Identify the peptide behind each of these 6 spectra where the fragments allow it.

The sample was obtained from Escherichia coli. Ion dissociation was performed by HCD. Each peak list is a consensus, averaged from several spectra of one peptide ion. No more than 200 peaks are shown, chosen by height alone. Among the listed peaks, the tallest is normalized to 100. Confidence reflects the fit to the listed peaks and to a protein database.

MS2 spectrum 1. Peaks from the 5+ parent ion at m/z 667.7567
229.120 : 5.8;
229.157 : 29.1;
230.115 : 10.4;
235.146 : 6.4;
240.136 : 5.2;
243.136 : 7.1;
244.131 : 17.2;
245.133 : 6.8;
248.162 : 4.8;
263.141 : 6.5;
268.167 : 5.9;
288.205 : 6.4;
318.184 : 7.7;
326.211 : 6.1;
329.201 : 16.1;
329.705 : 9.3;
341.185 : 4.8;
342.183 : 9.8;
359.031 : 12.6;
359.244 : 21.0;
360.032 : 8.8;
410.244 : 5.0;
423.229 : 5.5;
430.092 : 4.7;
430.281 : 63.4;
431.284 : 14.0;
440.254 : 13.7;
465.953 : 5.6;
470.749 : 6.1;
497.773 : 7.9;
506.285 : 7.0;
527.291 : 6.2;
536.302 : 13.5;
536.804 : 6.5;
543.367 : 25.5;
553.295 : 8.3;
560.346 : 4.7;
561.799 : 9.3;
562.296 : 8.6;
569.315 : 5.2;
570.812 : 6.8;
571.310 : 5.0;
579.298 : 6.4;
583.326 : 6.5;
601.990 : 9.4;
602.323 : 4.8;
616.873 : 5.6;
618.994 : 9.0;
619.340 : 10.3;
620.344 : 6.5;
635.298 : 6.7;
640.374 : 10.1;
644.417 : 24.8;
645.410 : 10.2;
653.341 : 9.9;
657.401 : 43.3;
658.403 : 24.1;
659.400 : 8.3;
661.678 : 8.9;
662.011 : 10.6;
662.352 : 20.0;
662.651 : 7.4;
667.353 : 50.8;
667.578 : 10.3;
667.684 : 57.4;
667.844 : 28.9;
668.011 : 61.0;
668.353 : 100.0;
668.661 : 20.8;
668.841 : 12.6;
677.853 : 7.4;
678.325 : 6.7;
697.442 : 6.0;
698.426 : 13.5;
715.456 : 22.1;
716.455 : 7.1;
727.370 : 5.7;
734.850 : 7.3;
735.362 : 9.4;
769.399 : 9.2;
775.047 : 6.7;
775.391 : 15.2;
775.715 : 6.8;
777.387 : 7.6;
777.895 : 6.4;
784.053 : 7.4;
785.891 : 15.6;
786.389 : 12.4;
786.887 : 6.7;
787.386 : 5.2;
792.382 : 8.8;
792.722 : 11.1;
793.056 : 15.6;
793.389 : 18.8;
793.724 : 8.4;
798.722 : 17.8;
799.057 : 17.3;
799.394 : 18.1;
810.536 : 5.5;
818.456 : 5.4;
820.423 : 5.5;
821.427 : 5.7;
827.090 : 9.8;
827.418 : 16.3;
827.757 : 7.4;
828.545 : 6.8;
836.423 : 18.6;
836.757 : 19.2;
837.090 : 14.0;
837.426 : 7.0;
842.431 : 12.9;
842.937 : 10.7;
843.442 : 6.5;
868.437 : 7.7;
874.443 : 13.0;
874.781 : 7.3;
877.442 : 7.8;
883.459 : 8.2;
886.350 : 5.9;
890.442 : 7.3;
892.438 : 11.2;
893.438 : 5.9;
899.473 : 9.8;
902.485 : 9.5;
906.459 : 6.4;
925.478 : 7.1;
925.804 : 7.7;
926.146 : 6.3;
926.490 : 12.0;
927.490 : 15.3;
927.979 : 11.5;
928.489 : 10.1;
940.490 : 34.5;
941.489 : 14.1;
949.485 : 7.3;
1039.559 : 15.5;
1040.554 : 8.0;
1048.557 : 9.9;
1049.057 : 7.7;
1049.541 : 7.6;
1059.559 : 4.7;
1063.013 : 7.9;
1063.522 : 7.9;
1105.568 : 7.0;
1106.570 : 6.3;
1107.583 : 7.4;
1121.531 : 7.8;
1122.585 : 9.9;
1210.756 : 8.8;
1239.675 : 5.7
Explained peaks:
m/z 288.205: y2
m/z 359.244: y3
m/z 430.281: y4
m/z 543.367: y5
m/z 644.417: y6
m/z 715.456: y7
m/z 828.545: y8
m/z 1210.756: y12
m/z 1048.557: y19²⁺
m/z 619.340: y29⁵⁺
m/z 243.136: b2
m/z 883.459: b8
m/z 940.490: b9
m/z 470.749: b9²⁺
m/z 1039.559: b10
m/z 570.812: b11²⁺
m/z 1239.675: b12
m/z 890.442: b16²⁺
m/z 1063.013: b19²⁺
m/z 775.047: b21³⁺
m/z 798.722: b22³⁺
m/z 836.423: b23³⁺
m/z 697.442: y7-H2O
m/z 698.426: y7-NH3
m/z 810.536: y8-H2O
m/z 341.185: b6-NH3²⁺
m/z 1122.585: b11-H2O
m/z 561.799: b11-H2O²⁺
m/z 342.183: internal ANGV
m/z 431.284: y4 iso1
m/z 562.296: b11-H2O²⁺ iso1
m/z 571.310: b11²⁺ iso1
m/z 645.410: y6 iso1
m/z 716.455: y7 iso1
m/z 775.391: b21³⁺ iso1
m/z 775.715: b21³⁺ iso2
m/z 799.057: b22³⁺ iso1
m/z 799.394: b22³⁺ iso2
m/z 836.757: b23³⁺ iso1
m/z 837.090: b23³⁺ iso2
m/z 837.426: b23³⁺ iso3
m/z 941.489: b9 iso1
m/z 1040.554: b10 iso1
m/z 1049.057: y19²⁺ iso1
m/z 1049.541: y19²⁺ iso2
m/z 1063.522: b19²⁺ iso1
Call: LELRGEANGVTVYDDFAHHPTAILATLAALR 99%
Elemental formula: C149H236N42O45; Protein's organism: Escherichia coli

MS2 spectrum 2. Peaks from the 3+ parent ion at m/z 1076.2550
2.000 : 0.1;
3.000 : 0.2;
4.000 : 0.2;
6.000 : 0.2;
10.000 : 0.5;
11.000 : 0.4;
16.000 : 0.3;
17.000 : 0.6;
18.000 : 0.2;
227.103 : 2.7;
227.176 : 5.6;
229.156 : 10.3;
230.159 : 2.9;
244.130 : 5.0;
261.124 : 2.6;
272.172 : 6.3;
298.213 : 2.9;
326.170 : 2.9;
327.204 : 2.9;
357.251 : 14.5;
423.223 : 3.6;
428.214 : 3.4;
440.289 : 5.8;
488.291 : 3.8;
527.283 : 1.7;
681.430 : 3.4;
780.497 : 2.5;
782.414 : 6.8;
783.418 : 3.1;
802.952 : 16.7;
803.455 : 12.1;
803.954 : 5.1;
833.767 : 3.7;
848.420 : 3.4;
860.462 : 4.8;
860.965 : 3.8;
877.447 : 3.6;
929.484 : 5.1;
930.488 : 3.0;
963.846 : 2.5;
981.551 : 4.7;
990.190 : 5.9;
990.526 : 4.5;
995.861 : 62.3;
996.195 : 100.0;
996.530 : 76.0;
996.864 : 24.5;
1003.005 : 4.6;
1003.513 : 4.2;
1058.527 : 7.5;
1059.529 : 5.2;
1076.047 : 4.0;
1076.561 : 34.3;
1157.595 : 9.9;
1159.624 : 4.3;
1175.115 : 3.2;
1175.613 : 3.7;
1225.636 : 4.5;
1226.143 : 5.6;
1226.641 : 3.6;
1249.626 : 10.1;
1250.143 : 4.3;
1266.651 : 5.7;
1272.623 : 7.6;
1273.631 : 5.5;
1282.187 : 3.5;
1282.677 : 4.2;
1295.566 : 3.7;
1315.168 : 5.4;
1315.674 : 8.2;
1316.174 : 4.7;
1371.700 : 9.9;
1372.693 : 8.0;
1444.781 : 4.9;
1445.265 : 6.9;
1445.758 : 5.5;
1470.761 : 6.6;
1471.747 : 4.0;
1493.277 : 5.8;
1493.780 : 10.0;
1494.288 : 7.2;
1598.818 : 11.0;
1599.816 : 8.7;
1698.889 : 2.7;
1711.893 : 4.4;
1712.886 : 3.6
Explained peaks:
m/z 357.251: y3
m/z 488.291: y4
m/z 981.551: y9
m/z 802.952: y15²⁺
m/z 1175.115: y22²⁺
m/z 1225.636: y23²⁺
m/z 1282.187: y24²⁺
m/z 1444.781: y27²⁺
m/z 1493.277: y28²⁺
m/z 995.861: y28³⁺
m/z 860.462: b16²⁺
m/z 326.170: internal PEV
m/z 423.223: internal PPEV
m/z 803.455: y15²⁺ iso1
m/z 803.954: y15²⁺ iso2
m/z 860.965: b16²⁺ iso1
m/z 996.195: y28³⁺ iso1
m/z 996.530: y28³⁺ iso2
m/z 996.864: y28³⁺ iso3
m/z 1175.613: y22²⁺ iso1
m/z 1226.143: y23²⁺ iso1
m/z 1226.641: y23²⁺ iso2
m/z 1282.677: y24²⁺ iso1
m/z 1445.265: y27²⁺ iso1
m/z 1445.758: y27²⁺ iso2
m/z 1493.780: y28²⁺ iso1
m/z 1494.288: y28²⁺ iso2
Call: KIPPEVLTSLNSIDDPARLADTIAAHMPLK 90%
Elemental formula: C143H240N38O44S; Protein's organism: Escherichia coli

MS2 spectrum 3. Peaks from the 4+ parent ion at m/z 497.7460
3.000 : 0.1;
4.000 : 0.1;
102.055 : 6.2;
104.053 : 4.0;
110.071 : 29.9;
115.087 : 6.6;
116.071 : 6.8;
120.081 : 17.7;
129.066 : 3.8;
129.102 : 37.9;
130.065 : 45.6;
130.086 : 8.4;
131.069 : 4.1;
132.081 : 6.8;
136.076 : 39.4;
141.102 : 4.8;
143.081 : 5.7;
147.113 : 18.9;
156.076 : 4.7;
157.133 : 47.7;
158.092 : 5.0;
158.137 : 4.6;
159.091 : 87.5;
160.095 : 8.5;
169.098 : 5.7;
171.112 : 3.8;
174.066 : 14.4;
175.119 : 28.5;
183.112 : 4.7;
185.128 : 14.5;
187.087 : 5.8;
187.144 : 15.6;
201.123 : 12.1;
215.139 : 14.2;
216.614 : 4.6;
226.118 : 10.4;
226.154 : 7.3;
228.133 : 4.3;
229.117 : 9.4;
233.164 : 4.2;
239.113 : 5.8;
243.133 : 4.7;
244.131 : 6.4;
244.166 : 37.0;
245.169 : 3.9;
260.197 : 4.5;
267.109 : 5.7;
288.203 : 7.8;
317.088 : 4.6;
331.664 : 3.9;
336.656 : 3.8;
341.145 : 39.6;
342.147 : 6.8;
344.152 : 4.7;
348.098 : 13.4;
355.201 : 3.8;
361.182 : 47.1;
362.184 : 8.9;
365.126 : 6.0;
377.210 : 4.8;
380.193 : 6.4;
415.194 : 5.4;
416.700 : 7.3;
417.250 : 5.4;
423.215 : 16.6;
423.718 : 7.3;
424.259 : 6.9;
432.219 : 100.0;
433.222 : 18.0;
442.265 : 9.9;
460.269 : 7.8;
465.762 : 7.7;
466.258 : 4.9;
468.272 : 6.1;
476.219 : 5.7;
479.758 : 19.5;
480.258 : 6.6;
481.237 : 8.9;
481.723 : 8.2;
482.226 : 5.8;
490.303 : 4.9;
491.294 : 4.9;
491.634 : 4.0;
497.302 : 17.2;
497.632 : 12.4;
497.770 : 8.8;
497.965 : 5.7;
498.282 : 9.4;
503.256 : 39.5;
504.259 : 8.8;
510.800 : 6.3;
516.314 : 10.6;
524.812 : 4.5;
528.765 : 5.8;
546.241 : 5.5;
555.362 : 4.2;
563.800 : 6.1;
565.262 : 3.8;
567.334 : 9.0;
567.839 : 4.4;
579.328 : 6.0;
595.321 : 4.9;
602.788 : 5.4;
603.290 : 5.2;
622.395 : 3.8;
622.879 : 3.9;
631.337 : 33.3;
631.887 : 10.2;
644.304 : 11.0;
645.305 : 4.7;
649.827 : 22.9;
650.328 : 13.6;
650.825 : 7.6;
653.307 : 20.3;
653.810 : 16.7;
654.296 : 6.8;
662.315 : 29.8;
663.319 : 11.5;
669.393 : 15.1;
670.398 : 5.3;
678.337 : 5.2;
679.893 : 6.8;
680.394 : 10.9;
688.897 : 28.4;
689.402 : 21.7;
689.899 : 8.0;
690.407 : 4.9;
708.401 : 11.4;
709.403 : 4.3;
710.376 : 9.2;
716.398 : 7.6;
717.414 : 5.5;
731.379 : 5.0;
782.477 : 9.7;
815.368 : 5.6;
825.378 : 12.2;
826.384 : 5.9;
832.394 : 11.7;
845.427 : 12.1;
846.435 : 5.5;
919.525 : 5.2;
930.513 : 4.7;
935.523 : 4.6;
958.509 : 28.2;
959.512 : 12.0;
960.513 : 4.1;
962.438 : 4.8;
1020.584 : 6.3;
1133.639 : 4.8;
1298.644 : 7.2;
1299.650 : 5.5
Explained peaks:
m/z 175.119: y1
m/z 361.182: y3
m/z 432.219: y4
m/z 216.614: y4²⁺
m/z 503.256: y5
m/z 243.133: b2
m/z 380.193: b3
m/z 481.237: b4
m/z 731.379: b6
m/z 158.092: y1-NH3
m/z 344.152: y3-NH3
m/z 415.194: y4-NH3
m/z 336.656: y6-NH3²⁺
m/z 215.139: a2
m/z 663.319: parent³⁺
m/z 226.118: internal PAG
m/z 341.145: internal PAGD
m/z 102.055: immonium E
m/z 110.071: immonium H
m/z 159.091: immonium W
m/z 160.095: immonium W iso1
m/z 342.147: internal PAGD iso1
m/z 362.184: y3 iso1
m/z 433.222: y4 iso1
m/z 504.259: y5 iso1
Call: LEHTLHN[Deamidated]LPAGDWAAGER 99%
Elemental formula: C87H130N26O28; Protein's organism: Escherichia coli

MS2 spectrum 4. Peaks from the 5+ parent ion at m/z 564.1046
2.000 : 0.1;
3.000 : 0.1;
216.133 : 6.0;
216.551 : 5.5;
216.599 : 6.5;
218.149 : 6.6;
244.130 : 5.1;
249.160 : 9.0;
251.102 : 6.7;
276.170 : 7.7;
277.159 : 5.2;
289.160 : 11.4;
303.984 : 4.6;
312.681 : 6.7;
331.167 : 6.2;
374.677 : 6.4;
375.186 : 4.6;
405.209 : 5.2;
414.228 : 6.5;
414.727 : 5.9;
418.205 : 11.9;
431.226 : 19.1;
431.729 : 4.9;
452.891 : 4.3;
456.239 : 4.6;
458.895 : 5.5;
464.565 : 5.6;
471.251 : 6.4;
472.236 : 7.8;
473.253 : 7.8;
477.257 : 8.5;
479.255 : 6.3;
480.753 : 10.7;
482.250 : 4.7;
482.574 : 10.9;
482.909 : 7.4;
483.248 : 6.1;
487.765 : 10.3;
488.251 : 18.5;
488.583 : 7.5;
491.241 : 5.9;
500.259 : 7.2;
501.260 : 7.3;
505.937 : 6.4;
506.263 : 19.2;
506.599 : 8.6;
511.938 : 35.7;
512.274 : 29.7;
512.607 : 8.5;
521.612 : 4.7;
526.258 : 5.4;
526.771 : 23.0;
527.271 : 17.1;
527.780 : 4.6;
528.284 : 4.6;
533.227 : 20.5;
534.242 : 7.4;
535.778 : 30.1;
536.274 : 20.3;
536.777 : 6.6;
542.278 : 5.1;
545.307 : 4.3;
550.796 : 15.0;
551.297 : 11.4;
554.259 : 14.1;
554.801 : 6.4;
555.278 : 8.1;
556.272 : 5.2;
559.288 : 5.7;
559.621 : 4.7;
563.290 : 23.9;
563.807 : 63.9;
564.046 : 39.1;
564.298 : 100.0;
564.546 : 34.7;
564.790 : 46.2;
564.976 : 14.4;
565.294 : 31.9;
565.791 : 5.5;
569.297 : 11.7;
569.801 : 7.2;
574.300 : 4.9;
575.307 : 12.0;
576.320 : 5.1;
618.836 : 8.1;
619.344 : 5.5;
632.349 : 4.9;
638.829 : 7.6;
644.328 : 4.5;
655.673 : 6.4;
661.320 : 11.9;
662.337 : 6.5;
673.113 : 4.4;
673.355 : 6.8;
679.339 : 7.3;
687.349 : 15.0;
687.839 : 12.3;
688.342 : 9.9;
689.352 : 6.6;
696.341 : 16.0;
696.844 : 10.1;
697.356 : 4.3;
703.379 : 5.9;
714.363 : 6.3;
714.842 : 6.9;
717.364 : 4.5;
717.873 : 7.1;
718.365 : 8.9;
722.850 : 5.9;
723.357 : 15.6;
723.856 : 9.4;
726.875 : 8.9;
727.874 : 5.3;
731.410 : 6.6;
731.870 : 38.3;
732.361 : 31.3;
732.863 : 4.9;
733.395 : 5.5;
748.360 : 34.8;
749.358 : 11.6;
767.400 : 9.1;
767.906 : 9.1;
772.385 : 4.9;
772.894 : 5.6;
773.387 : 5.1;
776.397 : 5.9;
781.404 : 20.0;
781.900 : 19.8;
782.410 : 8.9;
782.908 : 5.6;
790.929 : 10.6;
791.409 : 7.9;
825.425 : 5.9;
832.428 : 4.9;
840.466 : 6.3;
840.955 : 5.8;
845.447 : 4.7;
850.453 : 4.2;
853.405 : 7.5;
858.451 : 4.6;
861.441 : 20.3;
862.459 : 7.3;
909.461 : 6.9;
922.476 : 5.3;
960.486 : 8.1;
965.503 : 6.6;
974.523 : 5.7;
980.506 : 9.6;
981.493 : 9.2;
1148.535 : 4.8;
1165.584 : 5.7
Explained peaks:
m/z 289.160: y3
m/z 418.205: y4
m/z 533.227: y5
m/z 661.320: y6
m/z 331.167: y6²⁺
m/z 748.360: y7
m/z 374.677: y7²⁺
m/z 861.441: y8
m/z 431.226: y8²⁺
m/z 974.523: y9
m/z 487.765: y9²⁺
m/z 569.297: y10²⁺
m/z 618.836: y11²⁺
m/z 726.875: y13²⁺
m/z 791.409: y14²⁺
m/z 845.447: y22³⁺
m/z 249.160: b5²⁺
m/z 790.929: b14²⁺
m/z 840.466: b15²⁺
m/z 862.459: b23³⁺
m/z 479.255: y9-NH3²⁺
m/z 718.365: y13-NH3²⁺
m/z 717.873: b13-NH3²⁺
m/z 405.209: internal KFE
m/z 506.263: internal TKFE
m/z 375.186: y7²⁺ iso1
m/z 431.729: y8²⁺ iso1
m/z 569.801: y10²⁺ iso1
m/z 619.344: y11²⁺ iso1
m/z 749.358: y7 iso1
m/z 840.955: b15²⁺ iso1
Call: KPGTIKPHTKFESEVYILSKDEGGR 99%
Elemental formula: C126H202N34O39

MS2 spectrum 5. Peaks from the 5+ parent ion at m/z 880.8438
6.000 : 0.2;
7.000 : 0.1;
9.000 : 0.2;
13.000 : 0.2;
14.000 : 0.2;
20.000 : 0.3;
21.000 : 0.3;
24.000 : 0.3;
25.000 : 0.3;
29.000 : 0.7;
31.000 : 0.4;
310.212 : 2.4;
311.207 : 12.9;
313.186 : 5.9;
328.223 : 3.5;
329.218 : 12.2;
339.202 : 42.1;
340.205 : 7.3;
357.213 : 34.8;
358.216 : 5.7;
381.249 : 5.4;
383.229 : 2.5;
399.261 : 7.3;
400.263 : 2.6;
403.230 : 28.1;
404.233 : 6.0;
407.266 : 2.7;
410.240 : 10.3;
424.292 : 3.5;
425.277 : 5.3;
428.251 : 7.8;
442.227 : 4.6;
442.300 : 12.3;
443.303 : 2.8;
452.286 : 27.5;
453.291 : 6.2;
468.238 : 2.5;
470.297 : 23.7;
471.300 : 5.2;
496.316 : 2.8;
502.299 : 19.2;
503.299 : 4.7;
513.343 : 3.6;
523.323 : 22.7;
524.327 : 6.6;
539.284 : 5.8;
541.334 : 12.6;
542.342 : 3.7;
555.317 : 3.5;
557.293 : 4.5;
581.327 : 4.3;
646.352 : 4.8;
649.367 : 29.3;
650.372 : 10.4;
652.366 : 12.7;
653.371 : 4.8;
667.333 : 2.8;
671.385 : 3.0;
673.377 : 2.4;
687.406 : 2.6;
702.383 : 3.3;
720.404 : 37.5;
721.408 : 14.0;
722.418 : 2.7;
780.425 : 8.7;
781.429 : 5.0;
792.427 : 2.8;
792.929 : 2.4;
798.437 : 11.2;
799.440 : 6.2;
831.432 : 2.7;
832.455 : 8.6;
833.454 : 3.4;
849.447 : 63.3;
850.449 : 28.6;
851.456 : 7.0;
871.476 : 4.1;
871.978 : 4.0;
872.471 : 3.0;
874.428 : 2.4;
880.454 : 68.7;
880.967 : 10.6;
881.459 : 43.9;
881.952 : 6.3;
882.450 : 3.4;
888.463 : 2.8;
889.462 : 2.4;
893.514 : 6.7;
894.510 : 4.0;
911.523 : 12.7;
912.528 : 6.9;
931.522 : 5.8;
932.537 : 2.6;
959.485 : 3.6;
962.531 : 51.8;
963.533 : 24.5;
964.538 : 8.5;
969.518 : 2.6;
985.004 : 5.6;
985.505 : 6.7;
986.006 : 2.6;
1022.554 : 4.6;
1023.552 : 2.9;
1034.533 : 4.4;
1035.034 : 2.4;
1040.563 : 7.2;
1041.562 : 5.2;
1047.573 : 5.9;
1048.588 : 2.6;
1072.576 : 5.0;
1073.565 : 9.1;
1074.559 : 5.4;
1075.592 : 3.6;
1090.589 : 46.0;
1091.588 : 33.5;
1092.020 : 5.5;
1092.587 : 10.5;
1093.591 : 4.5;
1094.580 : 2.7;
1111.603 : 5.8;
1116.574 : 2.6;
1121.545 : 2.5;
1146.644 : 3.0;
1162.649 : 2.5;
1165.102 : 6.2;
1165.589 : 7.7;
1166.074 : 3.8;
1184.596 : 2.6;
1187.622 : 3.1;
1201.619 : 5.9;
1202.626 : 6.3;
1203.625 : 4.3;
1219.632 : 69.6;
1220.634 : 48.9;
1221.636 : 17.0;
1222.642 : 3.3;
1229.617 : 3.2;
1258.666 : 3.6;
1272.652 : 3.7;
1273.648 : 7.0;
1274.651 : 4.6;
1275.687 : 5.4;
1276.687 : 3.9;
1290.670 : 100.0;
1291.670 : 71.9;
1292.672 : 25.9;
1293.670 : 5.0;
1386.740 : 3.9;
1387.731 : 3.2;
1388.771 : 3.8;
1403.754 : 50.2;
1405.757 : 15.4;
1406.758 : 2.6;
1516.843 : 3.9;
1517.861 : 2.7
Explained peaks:
m/z 888.463: y8
m/z 1116.574: y10
m/z 1187.622: y11
m/z 792.427: y15²⁺
m/z 667.333: y19³⁺
m/z 1275.687: y37³⁺
m/z 959.485: b9
m/z 1219.632: b11
m/z 1202.626: y23-NH3²⁺
m/z 1403.754: y27-NH3²⁺
m/z 1201.619: b11-H2O
m/z 792.929: y15²⁺ iso1
m/z 889.462: y8 iso1
m/z 1220.634: b11 iso1
m/z 1221.636: b11 iso2
m/z 1222.642: b11 iso3
Call: LFADEGLNVM[Oxidation]LVGDSLGMTVQGHDSTLPVTVADIAYHTAAVR 50%; else LFADEGLNVMLVGDSLGM[Oxidation]TVQGHDSTLPVTVADIAYHTAAVR 10%

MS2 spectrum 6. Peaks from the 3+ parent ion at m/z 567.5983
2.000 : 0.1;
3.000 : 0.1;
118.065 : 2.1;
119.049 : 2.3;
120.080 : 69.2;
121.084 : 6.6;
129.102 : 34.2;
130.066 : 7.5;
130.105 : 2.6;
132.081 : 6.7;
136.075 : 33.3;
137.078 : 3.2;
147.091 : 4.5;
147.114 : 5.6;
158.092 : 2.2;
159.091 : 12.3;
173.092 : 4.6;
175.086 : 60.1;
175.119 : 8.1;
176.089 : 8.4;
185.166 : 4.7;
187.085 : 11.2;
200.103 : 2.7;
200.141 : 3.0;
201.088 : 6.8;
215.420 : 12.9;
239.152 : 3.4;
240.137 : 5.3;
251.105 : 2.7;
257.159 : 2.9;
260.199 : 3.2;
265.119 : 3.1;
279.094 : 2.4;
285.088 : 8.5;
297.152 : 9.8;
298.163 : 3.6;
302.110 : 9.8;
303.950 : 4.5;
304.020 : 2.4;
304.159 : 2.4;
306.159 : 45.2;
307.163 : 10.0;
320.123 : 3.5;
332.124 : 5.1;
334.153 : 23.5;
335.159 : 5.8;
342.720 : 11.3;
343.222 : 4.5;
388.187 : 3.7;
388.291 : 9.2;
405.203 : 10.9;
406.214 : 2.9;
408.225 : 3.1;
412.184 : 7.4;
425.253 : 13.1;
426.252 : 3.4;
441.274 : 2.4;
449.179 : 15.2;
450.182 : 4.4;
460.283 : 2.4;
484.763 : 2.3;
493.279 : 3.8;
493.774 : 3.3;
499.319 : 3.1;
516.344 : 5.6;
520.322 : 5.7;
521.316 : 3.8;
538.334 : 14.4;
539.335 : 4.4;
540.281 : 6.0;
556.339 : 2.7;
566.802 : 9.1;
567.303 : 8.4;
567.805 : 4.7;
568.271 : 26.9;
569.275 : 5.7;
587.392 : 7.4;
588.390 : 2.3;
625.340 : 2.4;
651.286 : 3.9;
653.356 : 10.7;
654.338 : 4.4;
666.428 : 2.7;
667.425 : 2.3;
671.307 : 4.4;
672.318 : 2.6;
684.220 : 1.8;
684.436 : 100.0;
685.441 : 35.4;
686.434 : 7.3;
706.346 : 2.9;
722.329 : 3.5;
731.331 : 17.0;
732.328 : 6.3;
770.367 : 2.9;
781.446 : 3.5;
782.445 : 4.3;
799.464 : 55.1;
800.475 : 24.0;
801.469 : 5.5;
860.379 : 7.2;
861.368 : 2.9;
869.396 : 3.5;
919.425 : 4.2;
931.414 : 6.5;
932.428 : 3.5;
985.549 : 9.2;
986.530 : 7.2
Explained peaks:
m/z 175.119: y1
m/z 304.159: y2
m/z 405.203: y3
m/z 731.331: y5
m/z 860.379: y6
m/z 931.414: y7
m/z 671.307: b5
m/z 770.367: b6
m/z 158.092: y1-NH3
m/z 388.187: y3-NH3
m/z 136.075: immonium Y
m/z 137.078: immonium Y iso1
m/z 672.318: b5 iso1
m/z 732.328: y5 iso1
m/z 861.368: y6 iso1
m/z 932.428: y7 iso1
Call: KYEYSVAEYYTER 90%
Elemental formula: C78H109N17O26; Protein's organism: Escherichia coli